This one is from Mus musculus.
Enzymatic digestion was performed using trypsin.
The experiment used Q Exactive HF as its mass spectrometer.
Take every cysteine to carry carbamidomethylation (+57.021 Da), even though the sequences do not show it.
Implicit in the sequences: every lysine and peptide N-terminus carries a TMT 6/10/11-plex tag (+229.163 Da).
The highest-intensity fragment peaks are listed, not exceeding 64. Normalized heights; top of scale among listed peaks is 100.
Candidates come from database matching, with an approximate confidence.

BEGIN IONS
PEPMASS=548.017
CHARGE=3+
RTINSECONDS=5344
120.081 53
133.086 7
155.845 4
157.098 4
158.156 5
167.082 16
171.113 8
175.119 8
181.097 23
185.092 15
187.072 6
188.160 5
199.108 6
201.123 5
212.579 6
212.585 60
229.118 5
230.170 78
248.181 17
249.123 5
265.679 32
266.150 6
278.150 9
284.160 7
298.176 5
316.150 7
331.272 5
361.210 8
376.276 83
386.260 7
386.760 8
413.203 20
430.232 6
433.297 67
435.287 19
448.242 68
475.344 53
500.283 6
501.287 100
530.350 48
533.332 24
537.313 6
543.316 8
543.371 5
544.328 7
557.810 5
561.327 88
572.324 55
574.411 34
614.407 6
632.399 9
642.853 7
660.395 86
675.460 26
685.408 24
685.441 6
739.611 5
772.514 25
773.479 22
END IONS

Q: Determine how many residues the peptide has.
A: Number of residues: 11.

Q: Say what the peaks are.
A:
m/z 171.113: int. PT-CO
m/z 181.097: int. PT-H2O
m/z 199.108: int. PT
m/z 201.123: int. SL
m/z 230.170: whole tag
m/z 298.176: int. PTV
m/z 361.210: b1
m/z 376.276: y1
m/z 386.760: y5 2+
m/z 430.232: b2-H2O
m/z 435.287: y6 2+
m/z 448.242: b2
m/z 475.344: y2
m/z 533.332: a3
m/z 543.316: b3-H2O
m/z 561.327: b3
m/z 574.411: y3
m/z 632.399: a4
m/z 660.395: b4
m/z 675.460: y4
m/z 772.514: y5
m/z 773.479: b5

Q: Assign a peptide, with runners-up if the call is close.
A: MSLVLPPTVVK (99%)
Probably mixed in: VGDAIPSVEVFEGEPGK [z=4] - b2 386.260, y2 433.297, b3 501.287, y3 530.350, b4 572.324, b5 685.408